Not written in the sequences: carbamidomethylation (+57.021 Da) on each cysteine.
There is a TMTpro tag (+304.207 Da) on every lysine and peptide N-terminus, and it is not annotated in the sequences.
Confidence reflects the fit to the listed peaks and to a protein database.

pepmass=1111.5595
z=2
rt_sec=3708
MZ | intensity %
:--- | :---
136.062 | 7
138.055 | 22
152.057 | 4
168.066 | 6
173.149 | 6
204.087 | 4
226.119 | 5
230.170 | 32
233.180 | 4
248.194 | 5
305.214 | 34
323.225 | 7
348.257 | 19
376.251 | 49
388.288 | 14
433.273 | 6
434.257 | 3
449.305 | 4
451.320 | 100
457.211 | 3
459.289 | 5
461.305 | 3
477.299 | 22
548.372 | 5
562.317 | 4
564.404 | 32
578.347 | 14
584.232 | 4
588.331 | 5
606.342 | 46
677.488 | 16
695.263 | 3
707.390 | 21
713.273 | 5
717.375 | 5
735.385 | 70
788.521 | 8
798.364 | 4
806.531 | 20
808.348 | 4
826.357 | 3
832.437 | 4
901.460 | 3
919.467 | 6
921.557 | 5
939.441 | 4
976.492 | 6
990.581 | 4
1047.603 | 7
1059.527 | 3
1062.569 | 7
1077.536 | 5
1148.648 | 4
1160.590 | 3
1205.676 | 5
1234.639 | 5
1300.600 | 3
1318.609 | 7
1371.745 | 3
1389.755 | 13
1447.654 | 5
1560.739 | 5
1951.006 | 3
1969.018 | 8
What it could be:
1. ATEEPSGTGS[Phospho]DELIK (prob. 99%)
Modifications: phosphorylation on S10
Formula: C79[13C]14H155N18[15N]4O37P
Calculated mass: 2221.1012 Da
Mass error: +1.5 ppm
Explained intensity: 75%
Cleavages seen: 13 of 14
Protein: Caveolae-associated protein 1 (Cavin1, O54724)
Location: 33-47
Organism: Mus musculus
Precursor neutral mass: 2221.104 Da
Order not shown by the fragments: G9-S10
Peak labels: y1 (451.320), y2 (564.404), y3 (677.488), y4 (806.531), y5 (921.557), b1 (376.251), b2 (477.299), b3 (606.342), b4 (735.385), b5 (832.437), b6 (919.467), b7 (976.492), b8 (1077.536), y4-H2O (788.521), y6-H3PO4 (990.581), y7-H3PO4 (1047.603), y8-H3PO4 (1148.648), y9-H3PO4 (1205.676), y11-H3PO4 (1389.755), b2-H2O (459.289), b3-H2O (588.331), b4-H2O (717.375), b6-H2O (901.460), b8-H2O (1059.527), b11-H3PO4 (1318.609), b12-H3PO4 (1447.654), b13-H3PO4 (1560.739), a1 (348.257), a2 (449.305), a3 (578.347), a4 (707.390), prec-H3PO4^2+ (1062.569), cleaved tag (305.214)

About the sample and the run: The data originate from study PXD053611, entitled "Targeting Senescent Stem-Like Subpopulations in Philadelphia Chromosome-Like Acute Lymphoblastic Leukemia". The sample comes from Mus musculus. Experimental condition: run type: fraction series; material: leukemia cells from xenograft; health: CRLF2-rearranged Ph-like B-cell acute lymphoblastic leukemia; treatment: ruxolitinib in vivo; extract: TiO2 phosphopeptide enrichment; mixed channels: ruxolitinib 0, 3, 7, 28, 56 days in two xenograft models; fraction: 16. The sample was digested using trypsin. Which instrument and fragmentation? Q Exactive HF and HCD.